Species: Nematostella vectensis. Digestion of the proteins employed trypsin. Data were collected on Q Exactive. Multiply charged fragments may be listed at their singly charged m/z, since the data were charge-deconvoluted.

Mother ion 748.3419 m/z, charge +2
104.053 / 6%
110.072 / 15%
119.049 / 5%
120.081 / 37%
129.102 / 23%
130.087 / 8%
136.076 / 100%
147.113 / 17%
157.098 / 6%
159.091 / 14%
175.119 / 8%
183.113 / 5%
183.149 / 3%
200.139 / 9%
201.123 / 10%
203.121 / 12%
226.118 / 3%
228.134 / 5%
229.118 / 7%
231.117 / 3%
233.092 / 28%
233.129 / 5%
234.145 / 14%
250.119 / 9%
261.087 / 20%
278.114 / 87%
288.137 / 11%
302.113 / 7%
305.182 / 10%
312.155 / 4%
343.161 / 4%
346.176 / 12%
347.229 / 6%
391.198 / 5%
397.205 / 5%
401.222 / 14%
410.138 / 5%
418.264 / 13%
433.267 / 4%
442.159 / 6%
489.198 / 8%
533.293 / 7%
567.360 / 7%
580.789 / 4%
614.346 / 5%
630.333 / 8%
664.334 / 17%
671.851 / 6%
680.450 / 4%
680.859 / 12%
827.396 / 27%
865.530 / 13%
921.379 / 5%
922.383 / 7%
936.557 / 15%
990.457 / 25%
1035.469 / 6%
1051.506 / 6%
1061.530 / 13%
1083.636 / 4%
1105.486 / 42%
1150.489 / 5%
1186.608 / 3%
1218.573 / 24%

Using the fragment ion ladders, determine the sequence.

In neutral form, the 2+ precursor at m/z 748.3419 has a mass of 1494.669 Da.

Beginning at water plus a proton (19.018), read the y ions from the C-terminus:
y1 147.113: +128.095 = K
y2 234.145: +87.032 = S
y3 305.182: +71.037 = A
y4 418.264: +113.082 = L/I
y5 533.293: +115.029 = D
y6 664.334: +131.041 = M
y7 827.396: +163.062 = Y
y8 990.457: +163.061 = Y
y9 1105.486: +115.029 = D
y10 1218.573: +113.087 = L/I
Remainder from the last y ion to MH+: 277.10 = a gap that could be N + Y

b series read N-terminus first; origin at a proton (1.007):
b2 278.114: +277.107 = a gap that could be N + Y
b3 391.198: +113.084 = L/I

Combined: {277.107}LDYYMDLASK. These steps give only the mass of each gap. L is written for L/I.

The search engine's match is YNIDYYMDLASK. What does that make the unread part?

YN accounts for the 277.107 gap (calc. 277.106).
Peptide mass: 1494.670 Da (calculated).

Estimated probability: 99%
Peak identities:
Imm-M: 104.053
y1-18: 129.102
y1-17: 130.087
Imm-Y: 136.076
y1: 147.113
int. NI-28: 200.139
int. ID-28: 201.123
int. NI: 228.134
int. ID: 229.118
y2: 234.145
a2: 250.119
b2-17: 261.087
b2: 278.114
y3: 305.182
int. NID: 343.161
b3: 391.198
int. YMD: 410.138
y4: 418.264
int. DYY: 442.159
b4-17: 489.198
y5: 533.293
y6: 664.334
y7: 827.396
y8: 990.457
y9: 1105.486
y10: 1218.573